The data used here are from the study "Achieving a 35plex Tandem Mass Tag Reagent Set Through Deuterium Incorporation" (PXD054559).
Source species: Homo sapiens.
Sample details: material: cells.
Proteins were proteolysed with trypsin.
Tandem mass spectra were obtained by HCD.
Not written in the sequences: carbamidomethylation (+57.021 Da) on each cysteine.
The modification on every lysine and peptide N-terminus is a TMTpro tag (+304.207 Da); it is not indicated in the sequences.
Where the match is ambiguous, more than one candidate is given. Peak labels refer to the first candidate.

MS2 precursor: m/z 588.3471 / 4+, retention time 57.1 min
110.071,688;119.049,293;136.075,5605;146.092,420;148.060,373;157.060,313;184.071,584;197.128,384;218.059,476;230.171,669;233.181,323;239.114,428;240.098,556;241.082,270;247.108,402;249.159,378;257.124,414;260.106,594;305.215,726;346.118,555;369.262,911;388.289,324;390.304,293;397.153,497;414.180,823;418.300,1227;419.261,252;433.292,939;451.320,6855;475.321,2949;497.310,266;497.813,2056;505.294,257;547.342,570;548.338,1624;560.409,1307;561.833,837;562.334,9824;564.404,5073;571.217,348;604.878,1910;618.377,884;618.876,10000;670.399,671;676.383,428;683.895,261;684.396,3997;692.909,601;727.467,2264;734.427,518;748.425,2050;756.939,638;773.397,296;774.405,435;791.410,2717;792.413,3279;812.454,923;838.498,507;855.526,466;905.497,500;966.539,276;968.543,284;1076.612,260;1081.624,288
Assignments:
- y1 +K, 451.320
- y2 +L, 564.404
- y3 +Y, 727.467
- y4 +Q, 855.526
- b1++ +K, 369.262
- b2++ +Q, 433.292
- b3++ +E, 497.813
- b4++ +E, 562.334
- b5++ +L, 618.876
- b6++ +M, 684.396
- b7++ +Q, 748.425
- b8++ +Q, 812.454
- y4-NH3, 838.498
- internal QQ, 257.124
- internal MQ, 260.106
- imm(Y), 136.075
- whole tag, 305.215
Best hit: KQEELMQQYLK (0.99)
Chemical formula: C87[13C]21H179N19[15N]6O29S; Calculated mass: 2349.3548 Da; Precursor error: +1.9 ppm; Intensity explained: 62%; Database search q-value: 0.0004; Neutral mass: 2349.359 Da; Order not shown by the fragments: none